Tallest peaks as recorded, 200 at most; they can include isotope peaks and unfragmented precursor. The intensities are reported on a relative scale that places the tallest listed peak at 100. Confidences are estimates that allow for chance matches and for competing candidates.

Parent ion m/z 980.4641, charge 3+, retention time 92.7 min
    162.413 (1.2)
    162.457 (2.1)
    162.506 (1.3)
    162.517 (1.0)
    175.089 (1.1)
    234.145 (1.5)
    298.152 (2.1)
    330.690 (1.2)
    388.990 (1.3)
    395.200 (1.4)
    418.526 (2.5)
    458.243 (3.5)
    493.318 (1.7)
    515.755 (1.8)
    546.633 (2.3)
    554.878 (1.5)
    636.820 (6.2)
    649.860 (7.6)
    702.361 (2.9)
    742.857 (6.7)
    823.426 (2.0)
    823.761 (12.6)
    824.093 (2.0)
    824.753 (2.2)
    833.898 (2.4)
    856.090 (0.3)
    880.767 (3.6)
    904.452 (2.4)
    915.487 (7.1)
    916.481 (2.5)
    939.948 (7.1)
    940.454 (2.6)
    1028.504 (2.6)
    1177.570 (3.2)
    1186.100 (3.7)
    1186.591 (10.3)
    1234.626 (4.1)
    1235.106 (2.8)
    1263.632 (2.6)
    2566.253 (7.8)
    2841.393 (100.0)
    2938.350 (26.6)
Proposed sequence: MAGGGPPPIGKPDIS[+79.9663]PDLEDGRPAWNSK (confidence 90%)
PTMs: phosphorylation on S15
Monoisotopic mass: 2938.3685 Da
Precursor error: +0.7 ppm
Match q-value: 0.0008
Peptide ends: one end was not made by the enzyme
Residues the ladder does not order: M1-G5, P8-S15, P16-D17, L18-E19, G21-R22, P23-N26, S27-K28
Assigned peaks: y21(2+) 1186.591 | y23 2566.253 | y8 915.487 | y17-98(2+) 939.948 | y13(2+) 742.857 | y11(2+) 636.820 | y23-98(2+) 1234.626 | y22-98(2+) 1186.100 | y8(2+) 458.243 | y21-18(2+) 1177.570 | y6 702.361 | y22(2+) 1235.106 | y17-98(2+) isotope 940.454 | y15-98(2+) 833.898 | y9(2+) 515.755 | int PPIGK 493.318 | y2 234.145 | a2 175.089

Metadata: The sample was sourced from Carassius carassius. Digestion: trypsin. The instrument was Q Exactive.